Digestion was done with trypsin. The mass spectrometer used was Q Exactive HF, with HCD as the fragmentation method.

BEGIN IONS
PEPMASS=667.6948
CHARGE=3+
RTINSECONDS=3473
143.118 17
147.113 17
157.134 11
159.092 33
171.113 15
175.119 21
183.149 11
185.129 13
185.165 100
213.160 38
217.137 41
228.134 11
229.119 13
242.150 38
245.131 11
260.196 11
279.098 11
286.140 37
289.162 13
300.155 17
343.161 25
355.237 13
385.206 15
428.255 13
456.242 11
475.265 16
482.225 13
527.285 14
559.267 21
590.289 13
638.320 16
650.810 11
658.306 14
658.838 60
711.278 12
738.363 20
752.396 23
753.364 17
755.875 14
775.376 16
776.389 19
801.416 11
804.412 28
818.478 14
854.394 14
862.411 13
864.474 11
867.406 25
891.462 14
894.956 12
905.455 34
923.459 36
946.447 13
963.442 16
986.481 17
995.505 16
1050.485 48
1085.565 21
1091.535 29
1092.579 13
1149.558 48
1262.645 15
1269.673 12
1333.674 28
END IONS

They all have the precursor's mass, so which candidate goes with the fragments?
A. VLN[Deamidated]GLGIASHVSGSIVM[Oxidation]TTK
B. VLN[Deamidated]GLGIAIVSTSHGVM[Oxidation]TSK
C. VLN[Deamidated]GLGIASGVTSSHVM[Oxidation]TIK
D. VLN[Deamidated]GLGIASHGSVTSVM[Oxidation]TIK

Candidate B. b and y ions matched in the spectrum: 7 for A, 14 for B, 8 for C and 8 for D.

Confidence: 95%
Ions assigned: {"147.113": "y1", "482.225": "y4", "638.320": "y6", "775.376": "y7", "862.411": "y8", "963.442": "y9", "1050.485": "y10", "1149.558": "y11", "1262.645": "y12", "1333.674": "y13", "752.396": "y15++", "894.956": "y18++", "213.160": "b2", "385.206": "b4", "159.092": "y3-H2O++", "946.447": "y9-NH3", "1085.565": "y11-CH4SO", "1269.673": "y13-CH4SO", "658.838": "y13-NH3++", "185.165": "a2", "228.134": "int. GLG", "242.150": "int. GIA", "286.140": "int. LN[Deamidated]G", "343.161": "int. N[Deamidated]GLG"}